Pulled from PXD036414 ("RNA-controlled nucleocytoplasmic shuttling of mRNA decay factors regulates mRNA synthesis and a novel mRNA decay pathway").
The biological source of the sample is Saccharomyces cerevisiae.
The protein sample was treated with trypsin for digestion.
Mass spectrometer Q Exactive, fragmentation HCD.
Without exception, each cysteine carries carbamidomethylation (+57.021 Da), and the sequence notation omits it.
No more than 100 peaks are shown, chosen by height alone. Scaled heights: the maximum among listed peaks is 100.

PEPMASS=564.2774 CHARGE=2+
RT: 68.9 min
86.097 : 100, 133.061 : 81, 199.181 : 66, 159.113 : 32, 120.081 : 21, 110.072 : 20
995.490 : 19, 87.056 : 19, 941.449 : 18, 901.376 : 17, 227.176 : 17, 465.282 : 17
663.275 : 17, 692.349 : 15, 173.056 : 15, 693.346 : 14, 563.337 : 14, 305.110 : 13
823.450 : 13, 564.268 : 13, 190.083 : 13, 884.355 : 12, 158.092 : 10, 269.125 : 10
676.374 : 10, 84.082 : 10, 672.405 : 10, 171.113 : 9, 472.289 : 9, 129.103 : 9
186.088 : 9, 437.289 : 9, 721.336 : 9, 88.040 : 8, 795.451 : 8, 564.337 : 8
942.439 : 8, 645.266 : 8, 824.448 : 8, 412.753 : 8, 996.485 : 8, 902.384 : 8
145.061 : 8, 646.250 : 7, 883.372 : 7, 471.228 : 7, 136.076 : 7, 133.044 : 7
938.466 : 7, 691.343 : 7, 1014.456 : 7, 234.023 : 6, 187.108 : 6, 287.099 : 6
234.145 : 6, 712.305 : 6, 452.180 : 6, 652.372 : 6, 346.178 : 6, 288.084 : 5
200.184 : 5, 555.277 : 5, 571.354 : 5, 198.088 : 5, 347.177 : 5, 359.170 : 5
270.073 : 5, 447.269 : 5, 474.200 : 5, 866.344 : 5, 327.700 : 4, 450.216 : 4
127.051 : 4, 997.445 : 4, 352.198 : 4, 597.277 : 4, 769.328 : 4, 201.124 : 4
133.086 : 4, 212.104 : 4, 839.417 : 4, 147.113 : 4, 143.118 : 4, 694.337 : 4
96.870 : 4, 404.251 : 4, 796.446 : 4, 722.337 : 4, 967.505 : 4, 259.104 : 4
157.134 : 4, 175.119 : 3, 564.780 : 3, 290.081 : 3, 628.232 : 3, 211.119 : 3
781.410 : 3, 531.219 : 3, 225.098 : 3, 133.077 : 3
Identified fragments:
  84.082 K-NH3 immonium
  120.081 F immonium
  129.103 y1-H2O
  133.044 C(cam) immonium
  147.113 y1
  159.113 a2
  187.108 b2
  234.145 y2
  404.251 y4
  471.228 y8++
  555.277 p-H2O++
  652.372 y6
  781.410 y7
  941.449 y8
Possible identities:
  SVCETFAVSK (90%)
Mods: only the fixed ones; Calculated mass: 1126.5329 Da; Taxon: Saccharomyces cerevisiae